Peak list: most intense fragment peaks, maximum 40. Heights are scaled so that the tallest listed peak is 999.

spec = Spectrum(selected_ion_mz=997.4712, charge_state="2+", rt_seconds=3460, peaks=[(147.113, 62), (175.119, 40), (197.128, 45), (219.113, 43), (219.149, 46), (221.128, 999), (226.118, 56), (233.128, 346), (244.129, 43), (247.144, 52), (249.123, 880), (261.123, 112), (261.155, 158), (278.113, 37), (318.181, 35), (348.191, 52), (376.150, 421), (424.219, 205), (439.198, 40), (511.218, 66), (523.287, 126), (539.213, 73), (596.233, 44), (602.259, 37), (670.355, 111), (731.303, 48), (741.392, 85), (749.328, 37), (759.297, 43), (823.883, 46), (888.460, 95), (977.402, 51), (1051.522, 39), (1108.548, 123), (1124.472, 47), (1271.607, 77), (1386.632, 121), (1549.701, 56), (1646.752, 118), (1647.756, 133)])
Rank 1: TFVPYDYGYFAFVYNK - 99%
Modifications: none; Chemical formula: C101H128N18O25; Calculated monoisotopic mass: 1992.9298 Da; Precursor error: -1.0 ppm; Intensity explained: 93%; Measured neutral mass: 1992.928 Da; Order taken from the database: T1-F2
Peak labels: y1 (147.113), int. VP (197.128), int. FA (219.113), int. FV-28 (219.149), a2 (221.128), int. PY-28 (233.128), y2-17 (244.129), int. FV (247.144), b2 (249.123), int. PY (261.123), y2 (261.155), int. YN (278.113), int. AFV (318.181), b3 (348.191), int. PYD (376.150), y3 (424.219), int. GYFA (439.198), y4 (523.287), int. PYDY (539.213), int. PYDYG (596.233), y5 (670.355), y6 (741.392), int. PYDYGY (759.297), y13(2+) (823.883), y7 (888.460), y8 (1051.522), y9 (1108.548), y10 (1271.607), y11 (1386.632), y12 (1549.701), y13 (1646.752), y13 isotope (1647.756)

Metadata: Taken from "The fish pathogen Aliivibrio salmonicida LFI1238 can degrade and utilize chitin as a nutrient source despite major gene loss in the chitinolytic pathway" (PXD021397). The material is from Aliivibrio salmonicida LFI1238. The sample: strain: LFI1238; medium: minimal medium with 1% beta-chitin as sole carbon source; time: mid-exponential phase. Enzyme: trypsin. Instrument used: Q Exactive. Fragmentation used: HCD.